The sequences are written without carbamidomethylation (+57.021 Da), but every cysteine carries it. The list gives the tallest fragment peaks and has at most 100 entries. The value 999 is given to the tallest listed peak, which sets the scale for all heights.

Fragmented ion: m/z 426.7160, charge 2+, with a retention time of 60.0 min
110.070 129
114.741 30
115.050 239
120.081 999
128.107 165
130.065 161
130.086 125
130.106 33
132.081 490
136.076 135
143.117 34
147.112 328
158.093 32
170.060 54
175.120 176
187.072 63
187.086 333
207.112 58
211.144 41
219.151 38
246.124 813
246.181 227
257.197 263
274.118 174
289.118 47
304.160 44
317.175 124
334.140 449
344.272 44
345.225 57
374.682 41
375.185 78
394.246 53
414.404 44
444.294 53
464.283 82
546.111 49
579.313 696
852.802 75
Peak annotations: 147.112 -> y1 +K | 246.181 -> y2 +V | 464.283 -> y4 +AF | 579.313 -> y5 +D | 274.118 -> b2 +SW | 130.086 -> y1-NH3 | 374.682 -> y6-NH3++ | 246.124 -> a2 | 187.072 -> internal-DA | 334.140 -> internal-DAF | 120.081 -> imm(F)
Call: SWDAFVK
Match confidence: 85%
Molecular formula: C41H57N9O11
Theoretical neutral mass: 851.4178 Da
Bond coverage: 4 of 6
Measured neutral mass: 851.417 Da
Order not shown by the fragments: S1-W2, A4-F5

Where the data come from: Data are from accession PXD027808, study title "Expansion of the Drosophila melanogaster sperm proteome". Sample from Drosophila melanogaster. Sample details: strain: w1118; material: sperm from seminal vesicles; time: 7 days old; medium: cornmeal medium. Protease used: trypsin. The instrument used was Q Exactive.